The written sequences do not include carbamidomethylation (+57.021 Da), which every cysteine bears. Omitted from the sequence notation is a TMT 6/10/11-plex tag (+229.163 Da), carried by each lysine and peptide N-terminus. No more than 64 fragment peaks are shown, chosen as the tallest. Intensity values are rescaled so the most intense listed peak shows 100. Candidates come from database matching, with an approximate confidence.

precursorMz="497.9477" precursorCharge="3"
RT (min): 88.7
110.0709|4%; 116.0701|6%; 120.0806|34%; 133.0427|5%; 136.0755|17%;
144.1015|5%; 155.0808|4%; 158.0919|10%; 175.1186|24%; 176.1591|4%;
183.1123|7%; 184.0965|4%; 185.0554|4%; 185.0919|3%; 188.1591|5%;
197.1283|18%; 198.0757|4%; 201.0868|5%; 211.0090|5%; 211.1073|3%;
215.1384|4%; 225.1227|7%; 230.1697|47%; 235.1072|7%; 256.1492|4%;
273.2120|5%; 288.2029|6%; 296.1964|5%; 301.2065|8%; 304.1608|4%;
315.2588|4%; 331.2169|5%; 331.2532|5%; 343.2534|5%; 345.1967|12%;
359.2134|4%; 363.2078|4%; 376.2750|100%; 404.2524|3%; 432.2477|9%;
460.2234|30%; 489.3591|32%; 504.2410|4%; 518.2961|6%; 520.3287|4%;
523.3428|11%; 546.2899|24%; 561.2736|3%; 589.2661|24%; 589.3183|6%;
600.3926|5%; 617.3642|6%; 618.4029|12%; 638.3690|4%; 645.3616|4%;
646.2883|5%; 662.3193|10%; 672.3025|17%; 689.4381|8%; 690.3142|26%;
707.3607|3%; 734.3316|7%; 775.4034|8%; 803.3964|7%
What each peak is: 376.2750 is y1, 230.1697 is whole tag, 489.3591 is y2, 460.2234 is b2, 690.3142 is b4, 589.2661 is b3, 197.1283 is internal-TL-H2O, 672.3025 is b4-H2O, 618.4029 is y3, 345.1967 is b1, 662.3193 is a4, 689.4381 is y4, 775.4034 is a5, 803.3964 is b5, 201.0868 is internal-AE, 600.3926 is y3-H2O, 215.1384 is internal-TL, 561.2736 is a3
Best candidate: DN(deam)ETLAELK
Estimated probability: 0.99
Next best: none
PTMs: deamidation on N2
Elemental formula: C59[13C]8H112N12[15N]2O23
Theoretical neutral mass: 1490.8234 Da
Mass error: -1.4 ppm
Backbone bonds with an ion: 8 of 8
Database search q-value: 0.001
From protein: Tropomodulin-3 (TMOD3, Q9NYL9)
Organism: Homo sapiens
Measured neutral mass: 1490.821 Da

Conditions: Material from Homo sapiens was analysed. Conditions of this sample: strain: KKU-213; material: biliary tract cancer cells; extract: whole proteome. Protein digestion was performed with trypsin. Acquired on Q Exactive.